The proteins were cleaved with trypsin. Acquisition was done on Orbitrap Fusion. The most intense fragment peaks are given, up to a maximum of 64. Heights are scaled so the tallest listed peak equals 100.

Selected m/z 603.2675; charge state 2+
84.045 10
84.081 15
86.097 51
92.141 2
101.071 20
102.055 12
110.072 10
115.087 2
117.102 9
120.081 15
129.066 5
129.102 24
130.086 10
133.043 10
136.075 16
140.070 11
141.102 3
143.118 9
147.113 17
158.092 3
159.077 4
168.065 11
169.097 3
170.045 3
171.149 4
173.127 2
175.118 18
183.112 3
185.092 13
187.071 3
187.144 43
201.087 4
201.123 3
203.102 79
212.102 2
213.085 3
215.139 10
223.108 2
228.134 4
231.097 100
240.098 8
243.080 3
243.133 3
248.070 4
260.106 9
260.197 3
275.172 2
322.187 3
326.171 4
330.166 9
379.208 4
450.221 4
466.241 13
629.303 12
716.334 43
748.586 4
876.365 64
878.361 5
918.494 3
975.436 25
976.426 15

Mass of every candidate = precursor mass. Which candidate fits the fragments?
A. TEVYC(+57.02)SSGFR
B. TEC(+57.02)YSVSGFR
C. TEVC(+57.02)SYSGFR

Choice C (TEVC(+57.02)SYSGFR).

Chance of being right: 99%
Peaks accounted for: {"175.118": "y1", "322.187": "y2", "379.208": "y3", "466.241": "y4", "629.303": "y5", "716.334": "y6", "876.365": "y7", "975.436": "y8", "231.097": "b2", "330.166": "b3", "158.092": "y1-NH3", "213.085": "b2-H2O", "203.102": "a2", "248.070": "C(+57.02)S internal", "260.106": "VC(+57.02) internal", "84.045": "E-H2O immonium", "102.055": "E immonium", "120.081": "F immonium", "133.043": "C(cam) immonium", "136.075": "Y immonium"}